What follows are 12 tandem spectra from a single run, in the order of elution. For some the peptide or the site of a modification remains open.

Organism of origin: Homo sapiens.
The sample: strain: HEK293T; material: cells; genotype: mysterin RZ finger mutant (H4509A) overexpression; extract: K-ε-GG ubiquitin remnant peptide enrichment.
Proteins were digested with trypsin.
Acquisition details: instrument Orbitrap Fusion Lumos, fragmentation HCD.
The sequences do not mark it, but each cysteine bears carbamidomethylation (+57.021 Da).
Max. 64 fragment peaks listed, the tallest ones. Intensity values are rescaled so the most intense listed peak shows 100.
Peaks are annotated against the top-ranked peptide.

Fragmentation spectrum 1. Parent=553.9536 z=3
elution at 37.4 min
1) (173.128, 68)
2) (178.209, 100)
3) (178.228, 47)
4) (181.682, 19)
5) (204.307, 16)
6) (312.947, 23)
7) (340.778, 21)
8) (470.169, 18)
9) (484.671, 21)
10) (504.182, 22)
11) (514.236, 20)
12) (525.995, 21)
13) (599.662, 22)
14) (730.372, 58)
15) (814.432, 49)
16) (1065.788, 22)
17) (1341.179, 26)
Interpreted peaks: 814.432 y5, 730.372 y11(2+), 173.128 a2
Rank 1: SISSDEVKPHYK(gg)R [uncertain]

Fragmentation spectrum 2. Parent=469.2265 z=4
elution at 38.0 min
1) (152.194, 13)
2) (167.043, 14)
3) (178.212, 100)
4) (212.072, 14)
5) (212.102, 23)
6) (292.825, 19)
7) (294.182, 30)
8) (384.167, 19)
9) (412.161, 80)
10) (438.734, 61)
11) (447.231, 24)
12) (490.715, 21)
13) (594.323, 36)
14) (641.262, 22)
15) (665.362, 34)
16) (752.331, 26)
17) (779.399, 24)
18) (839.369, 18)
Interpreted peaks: 294.182 y2 +FK, 594.323 y5 +GDK, 665.362 y6 +A, 779.399 y7 +N, 438.734 y8(2+) +P, 292.825 y8(3+), 412.161 b3-H2O, 490.715 b7-H2O(2+), 212.102 int NP
Rank 1: EYHPDK(gg)NPNAGDKFK [probable]

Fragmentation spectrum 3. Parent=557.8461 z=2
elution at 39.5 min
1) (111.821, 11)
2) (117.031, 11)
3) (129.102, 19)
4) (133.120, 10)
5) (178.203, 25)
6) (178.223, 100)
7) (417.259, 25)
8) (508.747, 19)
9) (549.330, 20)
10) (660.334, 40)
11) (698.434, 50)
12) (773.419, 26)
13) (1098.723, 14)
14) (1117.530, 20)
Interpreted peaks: 417.259 b3 +LFR, 698.434 b6 +PLA, 549.330 precursor-NH3(2+)
Rank 1: LFRPLAK(gg)R [probable]

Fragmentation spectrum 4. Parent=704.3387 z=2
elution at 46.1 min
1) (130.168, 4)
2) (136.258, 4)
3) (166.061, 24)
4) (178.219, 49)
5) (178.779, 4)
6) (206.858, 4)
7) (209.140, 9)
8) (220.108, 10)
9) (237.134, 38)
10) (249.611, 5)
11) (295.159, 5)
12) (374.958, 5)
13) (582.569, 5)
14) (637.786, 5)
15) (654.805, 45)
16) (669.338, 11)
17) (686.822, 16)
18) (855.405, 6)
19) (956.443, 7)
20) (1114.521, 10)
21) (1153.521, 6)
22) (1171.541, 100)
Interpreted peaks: 669.338 y5, 855.405 y7 +AD, 956.443 y8 +T, 1114.521 y10 +GT, 1171.541 y11 +G, 654.805 y12(2+) +H, 237.134 b2 +VH, 1153.521 y11-H2O, 209.140 a2
Rank 1: VHGGTTADMIYSR [secure]

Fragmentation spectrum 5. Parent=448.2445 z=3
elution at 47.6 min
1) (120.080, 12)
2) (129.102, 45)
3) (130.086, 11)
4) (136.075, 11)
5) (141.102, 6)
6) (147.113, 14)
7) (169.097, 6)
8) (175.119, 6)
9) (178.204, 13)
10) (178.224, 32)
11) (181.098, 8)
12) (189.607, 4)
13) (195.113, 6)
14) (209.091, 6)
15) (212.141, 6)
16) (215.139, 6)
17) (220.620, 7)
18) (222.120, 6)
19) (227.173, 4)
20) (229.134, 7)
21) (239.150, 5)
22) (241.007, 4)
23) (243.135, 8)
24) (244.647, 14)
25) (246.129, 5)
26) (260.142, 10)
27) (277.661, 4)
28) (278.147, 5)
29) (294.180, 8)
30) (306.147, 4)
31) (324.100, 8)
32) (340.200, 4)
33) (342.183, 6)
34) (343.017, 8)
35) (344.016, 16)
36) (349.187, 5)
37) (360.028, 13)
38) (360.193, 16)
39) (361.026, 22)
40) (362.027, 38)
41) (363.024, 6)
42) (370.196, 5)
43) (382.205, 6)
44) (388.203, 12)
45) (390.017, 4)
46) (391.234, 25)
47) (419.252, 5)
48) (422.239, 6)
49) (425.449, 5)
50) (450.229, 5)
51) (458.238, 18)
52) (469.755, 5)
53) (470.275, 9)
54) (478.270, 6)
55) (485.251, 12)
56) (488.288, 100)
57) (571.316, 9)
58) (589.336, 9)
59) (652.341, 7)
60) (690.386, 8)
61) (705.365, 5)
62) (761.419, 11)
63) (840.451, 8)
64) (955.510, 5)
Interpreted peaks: 147.113 y1 +K, 294.180 y2 +F, 391.234 y3 +P, 488.288 y4 +P, 244.647 y4(2+), 589.336 y5 +T, 690.386 y6 +T, 761.419 y7 +A, 955.510 y9 +PP, 478.270 y9(2+), 260.142 b2 +MK, 388.203 b3 +Q, 485.251 b4 +P, 243.135 b4(2+), 129.102 y1-H2O, 130.086 y1-NH3, 470.275 y4-H2O, 571.316 y5-H2O, 840.451 y8-H2O, 469.755 y9-NH3(2+), 370.196 b3-H2O, 141.102 int PA-CO, 169.097 int PA, 195.113 int PP, 342.183 int PPF, 120.080 immonium F
Rank 1: MKQPPATTPPFK [secure]

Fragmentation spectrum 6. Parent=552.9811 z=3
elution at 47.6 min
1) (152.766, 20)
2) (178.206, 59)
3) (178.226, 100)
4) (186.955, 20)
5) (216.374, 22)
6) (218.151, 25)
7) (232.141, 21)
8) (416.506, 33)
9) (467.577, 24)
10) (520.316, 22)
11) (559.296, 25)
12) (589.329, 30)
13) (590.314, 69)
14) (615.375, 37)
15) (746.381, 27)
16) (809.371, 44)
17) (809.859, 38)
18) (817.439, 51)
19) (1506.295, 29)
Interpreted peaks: 218.151 y2 +AK, 590.314 y6, 817.439 y9 +GGI
Rank 1: KLLEGGK(gg)GGIADSVAK [outside chance]; alternatively K(gg)LLEGGKGGIADSVAK [outside chance]
The doubt is over which residue is modified.

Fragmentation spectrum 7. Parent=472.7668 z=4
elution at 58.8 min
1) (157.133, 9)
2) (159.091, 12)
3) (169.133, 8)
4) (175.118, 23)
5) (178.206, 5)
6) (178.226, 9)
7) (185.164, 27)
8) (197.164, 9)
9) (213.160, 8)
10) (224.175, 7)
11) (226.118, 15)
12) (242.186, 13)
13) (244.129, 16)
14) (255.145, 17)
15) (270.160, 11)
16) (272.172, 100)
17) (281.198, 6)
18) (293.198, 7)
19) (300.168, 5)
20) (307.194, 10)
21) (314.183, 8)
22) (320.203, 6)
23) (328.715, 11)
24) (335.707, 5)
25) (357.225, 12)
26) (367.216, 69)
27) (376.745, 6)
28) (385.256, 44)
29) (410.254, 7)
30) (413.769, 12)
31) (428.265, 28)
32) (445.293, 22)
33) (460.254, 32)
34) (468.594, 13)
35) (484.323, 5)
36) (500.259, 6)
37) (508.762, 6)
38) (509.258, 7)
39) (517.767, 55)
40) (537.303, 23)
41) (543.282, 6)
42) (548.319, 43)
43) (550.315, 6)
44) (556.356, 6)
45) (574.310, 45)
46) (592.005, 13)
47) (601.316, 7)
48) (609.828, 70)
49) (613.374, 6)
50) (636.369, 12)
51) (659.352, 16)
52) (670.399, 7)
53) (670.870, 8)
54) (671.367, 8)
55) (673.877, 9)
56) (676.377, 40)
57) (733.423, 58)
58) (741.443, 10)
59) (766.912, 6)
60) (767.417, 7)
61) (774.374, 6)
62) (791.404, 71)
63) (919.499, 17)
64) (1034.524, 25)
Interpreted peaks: 175.118 y1 +R, 272.172 y2 +P, 385.256 y3 +L, 548.319 y4 +Y, 676.377 y5 +Q, 791.404 y6 +D, 919.499 y7 +K, 460.254 y7(2+), 1034.524 y8 +D, 517.767 y8(2+), 574.310 y9(2+) +L, 609.828 y10(2+) +A, 242.186 b2 +KL, 428.265 b3 +W, 670.399 b4 +K(gg), 335.707 b4(2+), 741.443 b5 +A, 670.870 b10(2+), 255.145 y2-NH3, 659.352 y5-NH3, 774.374 y6-NH3, 508.762 y8-H2O(2+), 509.258 y8-NH3(2+), 601.316 y10-NH3(2+), 224.175 b2-H2O, 410.254 b3-H2O, 244.129 int DK, 300.168 int LW, 314.183 int K(gg)A, 500.259 int WK(gg)A, 159.091 immonium W, 671.367 b10(2+)+i
Rank 1: KLWK(gg)ALDKDQYLPR [probable]

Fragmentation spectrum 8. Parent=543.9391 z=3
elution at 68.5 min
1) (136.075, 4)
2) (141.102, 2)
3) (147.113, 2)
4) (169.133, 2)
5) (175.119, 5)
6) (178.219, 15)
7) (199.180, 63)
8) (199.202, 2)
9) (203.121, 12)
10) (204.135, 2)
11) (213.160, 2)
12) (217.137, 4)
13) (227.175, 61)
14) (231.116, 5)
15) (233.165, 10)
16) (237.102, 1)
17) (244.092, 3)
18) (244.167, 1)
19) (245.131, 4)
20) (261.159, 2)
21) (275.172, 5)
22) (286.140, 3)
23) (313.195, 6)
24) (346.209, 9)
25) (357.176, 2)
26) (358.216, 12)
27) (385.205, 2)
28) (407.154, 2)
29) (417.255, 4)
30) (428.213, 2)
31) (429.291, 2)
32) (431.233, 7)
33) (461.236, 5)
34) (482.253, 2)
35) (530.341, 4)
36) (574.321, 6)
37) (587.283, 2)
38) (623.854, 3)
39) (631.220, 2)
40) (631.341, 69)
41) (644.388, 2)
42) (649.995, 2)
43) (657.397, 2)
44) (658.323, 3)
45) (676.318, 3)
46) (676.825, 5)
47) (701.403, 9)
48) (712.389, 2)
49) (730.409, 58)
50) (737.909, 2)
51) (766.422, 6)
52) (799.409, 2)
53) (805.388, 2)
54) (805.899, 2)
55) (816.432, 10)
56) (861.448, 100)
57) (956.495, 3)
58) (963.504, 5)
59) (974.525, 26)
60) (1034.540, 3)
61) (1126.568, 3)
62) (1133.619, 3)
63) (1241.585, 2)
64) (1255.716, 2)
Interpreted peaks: 175.119 y1 +R, 417.255 y2 +K(gg), 530.341 y3 +L, 644.388 y4 +N, 701.403 y5 +G, 816.432 y6 +D, 963.504 y7 +F, 482.253 y7(2+), 1126.568 y8 +Y, 1241.585 y9 +D, 261.159 b2 +FL, 799.409 y6-NH3, 676.318 y10-H2O(2+), 233.165 a2, 136.075 immonium Y, 676.825 y10-H2O(2+)+i
Rank 1: FLQDYFDGNLK(gg)R [probable]

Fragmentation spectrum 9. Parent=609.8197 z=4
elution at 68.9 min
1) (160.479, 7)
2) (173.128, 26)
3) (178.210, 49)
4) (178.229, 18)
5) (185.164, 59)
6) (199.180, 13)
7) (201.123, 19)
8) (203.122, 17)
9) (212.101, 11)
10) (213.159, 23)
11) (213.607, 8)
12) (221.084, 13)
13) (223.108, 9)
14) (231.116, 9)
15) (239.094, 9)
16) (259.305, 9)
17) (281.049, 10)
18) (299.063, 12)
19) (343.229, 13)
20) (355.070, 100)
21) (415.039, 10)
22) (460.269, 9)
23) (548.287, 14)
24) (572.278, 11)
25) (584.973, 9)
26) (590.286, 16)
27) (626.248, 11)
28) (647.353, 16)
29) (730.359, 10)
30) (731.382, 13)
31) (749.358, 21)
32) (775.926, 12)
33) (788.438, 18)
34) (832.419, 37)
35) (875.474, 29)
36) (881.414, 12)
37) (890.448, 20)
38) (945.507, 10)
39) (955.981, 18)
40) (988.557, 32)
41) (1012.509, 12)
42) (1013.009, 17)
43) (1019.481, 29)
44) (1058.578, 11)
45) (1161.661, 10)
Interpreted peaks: 590.286 y5, 832.419 y6 +K(gg), 945.507 y7 +I, 1058.578 y8 +L, 775.926 y12(2+), 955.981 y15(2+) +CAE, 1012.509 y16(2+) +L, 213.159 b2 +LV, 572.278 y5-H2O, 185.164 a2, 1013.009 y16(2+)+i
Rank 1: LVEALCAEHQINLIK(gg)VDDNK [probable]

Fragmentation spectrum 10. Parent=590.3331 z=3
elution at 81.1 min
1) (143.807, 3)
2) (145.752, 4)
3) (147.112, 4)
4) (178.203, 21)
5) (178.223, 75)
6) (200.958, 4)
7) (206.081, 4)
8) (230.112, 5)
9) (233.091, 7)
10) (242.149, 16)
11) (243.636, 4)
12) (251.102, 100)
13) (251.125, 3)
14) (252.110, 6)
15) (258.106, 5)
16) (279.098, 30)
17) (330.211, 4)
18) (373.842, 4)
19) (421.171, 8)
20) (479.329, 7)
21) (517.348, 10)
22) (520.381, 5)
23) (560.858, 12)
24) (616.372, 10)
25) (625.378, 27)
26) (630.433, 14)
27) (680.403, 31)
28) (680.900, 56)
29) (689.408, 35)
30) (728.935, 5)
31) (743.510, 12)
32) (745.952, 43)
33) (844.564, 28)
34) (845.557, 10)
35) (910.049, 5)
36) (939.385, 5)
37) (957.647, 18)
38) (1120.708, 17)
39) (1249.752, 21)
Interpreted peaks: 147.112 y1 +K, 517.348 y3 +K(gg)K, 630.433 y4 +L, 743.510 y5 +L, 844.564 y6 +T, 957.647 y7 +L, 479.329 y7(2+), 1120.708 y8 +Y, 560.858 y8(2+), 1249.752 y9 +E, 625.378 y9(2+), 689.408 y10(2+) +Q, 745.952 y11(2+) +I, 279.098 b2 +DY, 616.372 y9-H2O(2+), 680.403 y10-H2O(2+), 680.900 y10-NH3(2+), 251.102 a2, 230.112 int QE-CO, 242.149 int IQ, 258.106 int QE, 421.171 int QEY
Rank 1: DYIQEYLTLLK(gg)KK [uncertain]; alternatively DYIQEYLTLLKK(gg)K [uncertain]; alternatively DYIQEYLTLLKKK(gg) [outside chance]
The doubt is over which residue is modified.

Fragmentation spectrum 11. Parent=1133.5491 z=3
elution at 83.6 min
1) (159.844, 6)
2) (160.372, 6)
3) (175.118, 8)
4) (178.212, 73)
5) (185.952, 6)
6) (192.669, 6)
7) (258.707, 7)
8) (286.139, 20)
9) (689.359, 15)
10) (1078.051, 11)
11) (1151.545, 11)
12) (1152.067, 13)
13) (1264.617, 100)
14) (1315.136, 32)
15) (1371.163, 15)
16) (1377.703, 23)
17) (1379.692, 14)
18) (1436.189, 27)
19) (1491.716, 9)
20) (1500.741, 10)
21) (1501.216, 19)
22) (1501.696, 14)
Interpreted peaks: 175.118 y1 +R, 1377.703 y11, 689.359 y11(2+), 1078.051 y17(2+), 1151.545 y18(2+) +F, 1264.617 y20(2+) +PE, 1315.136 y21(2+) +T, 1436.189 y23(2+) +NQ, 1500.741 y24(2+) +E, 286.139 b3 +DGL, 1491.716 y24-H2O(2+), 1501.696 b13-H2O
Rank 1: DGLLENQTPEFFQDVCKPK(gg)YSGTLNLDR [probable]

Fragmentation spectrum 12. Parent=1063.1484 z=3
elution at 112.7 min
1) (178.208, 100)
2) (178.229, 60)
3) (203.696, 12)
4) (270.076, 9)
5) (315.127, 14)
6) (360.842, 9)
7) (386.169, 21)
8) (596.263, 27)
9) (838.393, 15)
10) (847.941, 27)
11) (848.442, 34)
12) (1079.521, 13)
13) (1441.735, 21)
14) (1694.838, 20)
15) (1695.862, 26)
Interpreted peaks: 596.263 y5, 838.393 y6 +K(gg), 1441.735 y11, 1694.838 y14 +PGV, 847.941 y14(2+), 315.127 b3 +(ac)-TGN, 386.169 b4 +A, 848.442 y14(2+)+i
Rank 1: (ac)-TGNAGEWCLMESDPGVFTELIK(gg)GFGCR [uncertain]